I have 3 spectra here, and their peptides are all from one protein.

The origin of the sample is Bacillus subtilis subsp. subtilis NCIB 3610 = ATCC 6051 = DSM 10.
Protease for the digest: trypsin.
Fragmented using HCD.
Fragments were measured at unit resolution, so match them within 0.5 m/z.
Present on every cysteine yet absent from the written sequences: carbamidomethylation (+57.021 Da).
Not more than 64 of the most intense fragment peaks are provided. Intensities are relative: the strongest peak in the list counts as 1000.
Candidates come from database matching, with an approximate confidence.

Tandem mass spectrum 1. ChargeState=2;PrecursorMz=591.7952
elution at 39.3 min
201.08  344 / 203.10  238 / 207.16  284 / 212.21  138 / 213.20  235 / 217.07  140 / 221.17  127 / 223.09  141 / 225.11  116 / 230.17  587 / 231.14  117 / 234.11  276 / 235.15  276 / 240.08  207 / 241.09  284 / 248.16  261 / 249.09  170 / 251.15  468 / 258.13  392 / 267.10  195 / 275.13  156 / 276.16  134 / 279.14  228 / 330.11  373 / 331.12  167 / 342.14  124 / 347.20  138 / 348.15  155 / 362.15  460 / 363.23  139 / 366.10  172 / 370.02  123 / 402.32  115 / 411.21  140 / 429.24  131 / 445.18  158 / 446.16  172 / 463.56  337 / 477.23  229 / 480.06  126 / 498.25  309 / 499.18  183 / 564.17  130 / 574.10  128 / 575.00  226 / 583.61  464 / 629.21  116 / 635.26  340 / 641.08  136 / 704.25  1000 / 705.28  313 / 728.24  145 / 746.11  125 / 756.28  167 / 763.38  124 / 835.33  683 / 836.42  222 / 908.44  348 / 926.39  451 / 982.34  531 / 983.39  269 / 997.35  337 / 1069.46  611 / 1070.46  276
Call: ISFMLNDSGAK
Confidence: secure, 99%
Ion assignments: b2 201.08 | y3-NH3 258.13 | y3 275.13 | b3-H2O 330.11 | b3 348.15 | y4 362.15 | y4 iso1 363.23 | y5 477.23 | y7 704.25 | y7 iso1 705.28 | y8 835.33 | y8 iso1 836.42 | b8 908.44 | y9 982.34 | y9 iso1 983.39 | y10 1069.46 | y10 iso1 1070.46

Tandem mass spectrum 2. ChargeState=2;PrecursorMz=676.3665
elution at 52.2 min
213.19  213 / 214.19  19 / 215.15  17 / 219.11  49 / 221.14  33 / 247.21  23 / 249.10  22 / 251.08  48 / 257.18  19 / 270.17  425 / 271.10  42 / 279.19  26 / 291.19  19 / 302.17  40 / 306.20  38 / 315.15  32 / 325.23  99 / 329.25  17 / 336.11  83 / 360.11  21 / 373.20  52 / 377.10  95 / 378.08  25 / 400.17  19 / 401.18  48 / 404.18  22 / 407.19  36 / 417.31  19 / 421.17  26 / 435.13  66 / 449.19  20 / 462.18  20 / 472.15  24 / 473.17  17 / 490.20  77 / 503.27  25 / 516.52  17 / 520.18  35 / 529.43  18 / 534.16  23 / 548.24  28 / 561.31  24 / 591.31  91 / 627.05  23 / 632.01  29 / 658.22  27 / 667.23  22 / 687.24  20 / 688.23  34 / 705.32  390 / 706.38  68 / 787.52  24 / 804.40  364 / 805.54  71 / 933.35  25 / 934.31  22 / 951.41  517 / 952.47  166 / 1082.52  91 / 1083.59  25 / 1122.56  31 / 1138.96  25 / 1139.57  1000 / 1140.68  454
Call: VIGMFVNTLAMR
Confidence: secure, 99%
Ion assignments: b2 213.19 | b3 270.17 | y2 306.20 | y3-NH3 360.11 | a4 373.20 | y3 377.10 | y3 iso1 378.08 | b4 401.18 | y4-H2O 472.15 | y4 490.20 | a5 520.18 | b5 548.24 | y5 591.31 | y6-H2O 687.24 | y6-NH3 688.23 | y6 705.32 | y6 iso1 706.38 | y7 804.40 | y7 iso1 805.54 | y8 951.41 | y8 iso1 952.47 | y9 1082.52 | y9 iso1 1083.59 | y10-NH3 1122.56 | y10 1139.57 | y10 iso1 1140.68

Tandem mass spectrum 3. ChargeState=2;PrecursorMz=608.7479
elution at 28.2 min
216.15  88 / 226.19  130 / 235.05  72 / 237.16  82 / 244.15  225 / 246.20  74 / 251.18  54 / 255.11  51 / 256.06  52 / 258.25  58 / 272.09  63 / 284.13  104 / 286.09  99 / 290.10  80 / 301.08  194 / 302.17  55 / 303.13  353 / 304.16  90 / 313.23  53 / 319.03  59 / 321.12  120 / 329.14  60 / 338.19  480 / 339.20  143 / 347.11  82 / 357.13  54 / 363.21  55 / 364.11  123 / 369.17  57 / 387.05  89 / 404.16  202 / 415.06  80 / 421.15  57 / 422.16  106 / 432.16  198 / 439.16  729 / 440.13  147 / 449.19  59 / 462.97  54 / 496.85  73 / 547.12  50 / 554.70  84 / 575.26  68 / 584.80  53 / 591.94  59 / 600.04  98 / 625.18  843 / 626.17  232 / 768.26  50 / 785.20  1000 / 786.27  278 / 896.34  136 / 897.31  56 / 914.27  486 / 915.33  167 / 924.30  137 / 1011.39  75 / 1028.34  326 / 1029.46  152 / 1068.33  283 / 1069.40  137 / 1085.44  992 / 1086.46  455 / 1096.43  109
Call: MGNECWTYR
Confidence: secure, 99%
Ion assignments: b3-NH3 286.09 | b3 303.13 | y4(2+) 313.23 | y2-NH3 321.12 | y2 338.19 | b4-NH3 415.06 | y3-H2O 421.15 | y3-NH3 422.16 | b4 432.16 | y3 439.16 | y3 iso1 440.13 | b5-NH3 575.26 | b5 591.94 | y4 625.18 | y4 iso1 626.17 | y5-NH3 768.26 | y5 785.20 | y5 iso1 786.27 | y6-H2O 896.34 | y6 914.27 | y6 iso1 915.33 | y7-NH3 1011.39 | y7 1028.34 | y7 iso1 1029.46 | y8-NH3 1068.33 | y8-NH3 iso1 1069.40 | y8 1085.44 | y8 iso1 1086.46

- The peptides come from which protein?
  Plipastatin synthase subunit B (ppsB, P39846).